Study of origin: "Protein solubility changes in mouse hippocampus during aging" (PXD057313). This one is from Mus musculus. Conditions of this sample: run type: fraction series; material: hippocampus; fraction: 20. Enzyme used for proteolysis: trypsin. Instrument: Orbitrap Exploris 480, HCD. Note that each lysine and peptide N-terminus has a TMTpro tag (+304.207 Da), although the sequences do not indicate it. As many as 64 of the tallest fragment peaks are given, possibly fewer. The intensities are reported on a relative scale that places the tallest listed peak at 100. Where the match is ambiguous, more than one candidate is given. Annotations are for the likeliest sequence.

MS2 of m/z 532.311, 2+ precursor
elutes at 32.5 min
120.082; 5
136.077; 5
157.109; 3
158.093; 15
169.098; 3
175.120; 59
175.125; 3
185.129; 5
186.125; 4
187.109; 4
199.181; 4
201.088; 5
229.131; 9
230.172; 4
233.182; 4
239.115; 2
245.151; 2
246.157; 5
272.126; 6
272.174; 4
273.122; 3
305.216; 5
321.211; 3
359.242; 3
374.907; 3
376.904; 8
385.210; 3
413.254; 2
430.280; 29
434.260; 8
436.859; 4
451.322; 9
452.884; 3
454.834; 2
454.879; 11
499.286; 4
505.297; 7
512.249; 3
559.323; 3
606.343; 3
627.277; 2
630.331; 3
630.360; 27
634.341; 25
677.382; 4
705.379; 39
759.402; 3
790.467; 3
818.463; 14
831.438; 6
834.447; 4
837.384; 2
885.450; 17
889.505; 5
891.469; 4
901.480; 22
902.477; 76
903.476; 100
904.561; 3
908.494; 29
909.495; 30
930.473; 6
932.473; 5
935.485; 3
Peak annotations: [(175.120, "y1"), (246.157, "y2"), (359.242, "y3"), (430.280, "y4"), (559.323, "y5"), (630.360, "y6"), (434.260, "b1"), (505.297, "b2"), (634.341, "b3"), (705.379, "b4"), (818.463, "b5"), (889.505, "b6"), (157.109, "y1-H2O"), (158.093, "y1-NH3"), (229.131, "y2-NH3"), (413.254, "y4-NH3"), (606.343, "a3"), (677.382, "a4"), (790.467, "a5"), (272.126, "int. AEA"), (385.210, "int. AEAL"), (305.216, "cleaved tag")]
Rank 1: EAEALAR, probability 0.99
Calculated monoisotopic mass: 1062.5994 Da
Explained intensity: 39%
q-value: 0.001